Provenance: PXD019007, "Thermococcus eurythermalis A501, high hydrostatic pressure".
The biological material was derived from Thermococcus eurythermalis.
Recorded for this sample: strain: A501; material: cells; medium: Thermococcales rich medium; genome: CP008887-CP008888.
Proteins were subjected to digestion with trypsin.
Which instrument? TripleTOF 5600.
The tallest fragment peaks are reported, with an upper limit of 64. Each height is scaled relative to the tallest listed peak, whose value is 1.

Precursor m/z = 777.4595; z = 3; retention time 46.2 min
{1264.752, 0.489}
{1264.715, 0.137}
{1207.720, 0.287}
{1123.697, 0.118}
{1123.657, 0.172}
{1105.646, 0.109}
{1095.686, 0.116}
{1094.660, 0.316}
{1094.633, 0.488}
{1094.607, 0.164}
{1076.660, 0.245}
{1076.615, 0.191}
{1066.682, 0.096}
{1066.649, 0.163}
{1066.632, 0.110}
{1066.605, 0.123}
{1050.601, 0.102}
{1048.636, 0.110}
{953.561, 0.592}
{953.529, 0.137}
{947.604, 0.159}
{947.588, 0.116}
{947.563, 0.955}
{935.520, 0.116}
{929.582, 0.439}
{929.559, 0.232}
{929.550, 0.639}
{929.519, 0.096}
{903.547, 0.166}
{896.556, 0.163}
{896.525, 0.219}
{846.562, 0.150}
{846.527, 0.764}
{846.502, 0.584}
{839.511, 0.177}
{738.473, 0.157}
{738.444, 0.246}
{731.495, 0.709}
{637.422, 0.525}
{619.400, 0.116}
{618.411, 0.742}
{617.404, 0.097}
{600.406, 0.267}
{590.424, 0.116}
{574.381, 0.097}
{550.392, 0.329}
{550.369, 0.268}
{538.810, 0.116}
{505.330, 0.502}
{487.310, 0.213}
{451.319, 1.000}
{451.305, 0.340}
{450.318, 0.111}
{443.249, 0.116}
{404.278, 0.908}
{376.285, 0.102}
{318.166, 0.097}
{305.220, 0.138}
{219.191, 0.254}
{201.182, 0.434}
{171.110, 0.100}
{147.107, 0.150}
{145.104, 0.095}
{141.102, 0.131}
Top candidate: [iTRAQ8plex]-VTLLDTFIGIGGTTSVK[iTRAQ8plex]
Assignment confidence: 99%
Other possibilities: nothing close
Matched intensity: 61%
Backbone bonds with an ion: 16 of 16
From protein: S-layer protein (TEU_07190, A0A097QUH3)
Organism: Thermococcus eurythermalis
Fragment ions:
y_1	451.319
b_6	947.563
b_1	404.278
b_5	846.527
b_3	618.411
b_4	731.495
y_7	953.561
y_3	637.422
b_2	505.330
b_9	1264.752
b_7	1094.633
y_2	550.392
b_8	1207.720
b_3-H2O	600.406
b_6-H2O	929.559
y_6	896.525
b_2-H2O	487.310
b_7-H2O	1076.615
y_5	839.511
y_9	1123.657
y_8	1066.649
y_4	738.473
a_3	590.424
y_3-H2O	619.400
int(TLLD)	443.249
y_8-H2O	1048.636
y_9-H2O	1105.646
a_1	376.285